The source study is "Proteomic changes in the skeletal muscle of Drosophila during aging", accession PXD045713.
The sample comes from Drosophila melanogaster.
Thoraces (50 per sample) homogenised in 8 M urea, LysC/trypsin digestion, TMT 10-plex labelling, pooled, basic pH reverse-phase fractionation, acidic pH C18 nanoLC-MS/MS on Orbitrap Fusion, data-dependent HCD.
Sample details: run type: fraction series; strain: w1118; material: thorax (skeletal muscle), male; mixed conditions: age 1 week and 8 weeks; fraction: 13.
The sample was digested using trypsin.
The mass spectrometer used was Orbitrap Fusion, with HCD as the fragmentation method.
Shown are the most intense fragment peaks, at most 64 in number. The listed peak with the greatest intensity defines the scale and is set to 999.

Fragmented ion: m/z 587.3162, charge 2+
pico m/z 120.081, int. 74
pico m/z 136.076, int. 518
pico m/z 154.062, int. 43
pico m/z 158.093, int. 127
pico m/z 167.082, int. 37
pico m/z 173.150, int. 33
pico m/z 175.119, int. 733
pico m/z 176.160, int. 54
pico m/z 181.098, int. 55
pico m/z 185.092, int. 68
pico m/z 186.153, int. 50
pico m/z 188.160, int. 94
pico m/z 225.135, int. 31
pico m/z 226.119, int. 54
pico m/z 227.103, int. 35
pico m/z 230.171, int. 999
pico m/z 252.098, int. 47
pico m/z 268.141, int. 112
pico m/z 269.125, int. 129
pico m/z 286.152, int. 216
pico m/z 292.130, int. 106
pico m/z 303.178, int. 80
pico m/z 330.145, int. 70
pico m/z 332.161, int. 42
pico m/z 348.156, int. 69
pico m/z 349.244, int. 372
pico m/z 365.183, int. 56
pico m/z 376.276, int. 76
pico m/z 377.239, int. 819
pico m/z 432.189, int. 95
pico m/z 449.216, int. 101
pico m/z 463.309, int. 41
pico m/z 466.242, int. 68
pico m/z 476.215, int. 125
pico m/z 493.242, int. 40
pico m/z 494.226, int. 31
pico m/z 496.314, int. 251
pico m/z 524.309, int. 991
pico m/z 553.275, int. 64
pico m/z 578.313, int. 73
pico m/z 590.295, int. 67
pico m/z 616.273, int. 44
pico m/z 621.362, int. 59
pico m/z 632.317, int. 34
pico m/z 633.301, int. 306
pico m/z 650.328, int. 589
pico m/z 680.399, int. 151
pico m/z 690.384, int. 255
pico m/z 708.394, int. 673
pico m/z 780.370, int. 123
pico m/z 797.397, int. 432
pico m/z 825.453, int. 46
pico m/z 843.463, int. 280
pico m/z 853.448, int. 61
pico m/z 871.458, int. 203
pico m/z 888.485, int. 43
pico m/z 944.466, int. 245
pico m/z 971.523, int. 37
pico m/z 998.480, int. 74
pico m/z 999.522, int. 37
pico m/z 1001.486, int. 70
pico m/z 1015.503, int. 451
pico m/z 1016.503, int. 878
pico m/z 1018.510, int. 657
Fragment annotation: 175.119 = y(1) +R | 303.178 = y(2) +Q | 466.242 = y(3) +Y | 553.275 = y(4) +S | 650.328 = y(5) +P | 797.397 = y(6) +F | 377.239 = b(1) +[+229.1629]-F | 524.309 = b(2) +F | 621.362 = b(3) +P | 708.394 = b(4) +S | 871.458 = b(5) +Y | 999.522 = b(6) +Q | 158.093 = y(1)-NH3 | 286.152 = y(2)-NH3 | 449.216 = y(3)-NH3 | 632.317 = y(5)-H2O | 633.301 = y(5)-NH3 | 780.370 = y(6)-NH3 | 690.384 = b(4)-H2O | 853.448 = b(5)-H2O | 349.244 = a(1) | 496.314 = a(2) | 680.399 = a(4) | 843.463 = a(5) | 971.523 = a(6) | 578.313 = precursor-H2O(2+) | 167.082 = int. PS-H2O | 185.092 = int. PS | 292.130 = int. YQ | 330.145 = int. PSY-H2O | 332.161 = int. FPS | 348.156 = int. PSY | 476.215 = int. PSYQ | 120.081 = immonium F | 136.076 = immonium Y | 230.171 = intact tag
Peptide call: [+229.1629]-FFPSYQR
Probability correct: 99%
Mods: a TMT 6/10/11-plex tag on the N-terminus | Error: -0.2 ppm | Bond coverage: 6 of 6 | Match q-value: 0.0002 | Source protein: Trans-1,2-dihydrobenzene-1,2-diol dehydrogenase (Dmel\CG3609, Q9VQB4) | Organism: Drosophila melanogaster | Measured neutral mass: 1172.618 Da